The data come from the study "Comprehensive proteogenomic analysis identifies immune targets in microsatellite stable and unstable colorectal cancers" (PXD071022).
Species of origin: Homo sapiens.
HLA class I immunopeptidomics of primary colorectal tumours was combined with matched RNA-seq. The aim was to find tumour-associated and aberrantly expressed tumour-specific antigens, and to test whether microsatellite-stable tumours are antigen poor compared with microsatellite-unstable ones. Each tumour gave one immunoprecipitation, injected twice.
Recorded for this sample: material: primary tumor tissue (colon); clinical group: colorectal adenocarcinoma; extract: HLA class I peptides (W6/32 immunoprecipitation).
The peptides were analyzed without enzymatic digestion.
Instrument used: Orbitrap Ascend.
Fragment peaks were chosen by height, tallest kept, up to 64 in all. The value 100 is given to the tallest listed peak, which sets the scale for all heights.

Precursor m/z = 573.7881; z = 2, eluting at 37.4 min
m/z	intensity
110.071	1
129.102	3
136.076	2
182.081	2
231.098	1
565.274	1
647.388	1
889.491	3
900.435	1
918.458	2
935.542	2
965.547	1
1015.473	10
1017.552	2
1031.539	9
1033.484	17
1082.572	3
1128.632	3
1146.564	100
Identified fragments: 1031.539 (y8) | 900.435 (b7) | 1015.473 (b8) | 565.274 (precursor-17^2) | 1146.564 (precursor)
Candidate peptides: {"DRVQMRNDL": "90%"}
Modified residues: none
Elemental formula: C45H79N17O16S
Calculated monoisotopic mass: 1145.5611 Da
Error: +0.4 ppm
Neutral mass: 1145.562 Da
Order not fixed by the main ion series: R2-N7